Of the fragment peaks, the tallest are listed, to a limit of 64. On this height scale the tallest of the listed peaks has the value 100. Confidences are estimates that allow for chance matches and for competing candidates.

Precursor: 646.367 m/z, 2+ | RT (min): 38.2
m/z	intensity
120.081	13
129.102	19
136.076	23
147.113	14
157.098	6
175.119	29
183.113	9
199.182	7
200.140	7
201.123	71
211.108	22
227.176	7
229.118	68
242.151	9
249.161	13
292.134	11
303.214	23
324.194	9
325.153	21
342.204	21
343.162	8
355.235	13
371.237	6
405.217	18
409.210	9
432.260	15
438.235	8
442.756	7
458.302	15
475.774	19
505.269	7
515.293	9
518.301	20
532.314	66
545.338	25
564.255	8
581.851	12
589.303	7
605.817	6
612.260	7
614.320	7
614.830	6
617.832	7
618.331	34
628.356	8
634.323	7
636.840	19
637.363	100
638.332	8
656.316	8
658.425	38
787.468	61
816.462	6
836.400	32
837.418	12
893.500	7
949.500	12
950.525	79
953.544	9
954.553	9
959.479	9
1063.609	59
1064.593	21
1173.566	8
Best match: EVLYELIEKR
Certainty: 0.99
PTMs: none
Theoretical neutral mass: 1290.7184 Da
Matched intensity: 61%
Bond coverage: 9 of 9
Precursor neutral mass: 1290.719 Da
Residues the ladder does not order: none
Marked peaks: 175.119 -> y1; 303.214 -> y2; 432.260 -> y3; 545.338 -> y4; 658.425 -> y5; 787.468 -> y6; 950.525 -> y7; 475.774 -> y7++; 1063.609 -> y8; 532.314 -> y8++; 581.851 -> y9++; 229.118 -> b2; 342.204 -> b3; 505.269 -> b4; 211.108 -> b2-H2O; 324.194 -> b3-H2O; 201.123 -> a2; 637.363 -> parent-H2O++; 199.182 -> LI-CO internal; 227.176 -> LI internal; 136.076 -> imm. Y

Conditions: Recorded for this sample: run type: standard. Ions fragmented via HCD. Source: synthetic peptides.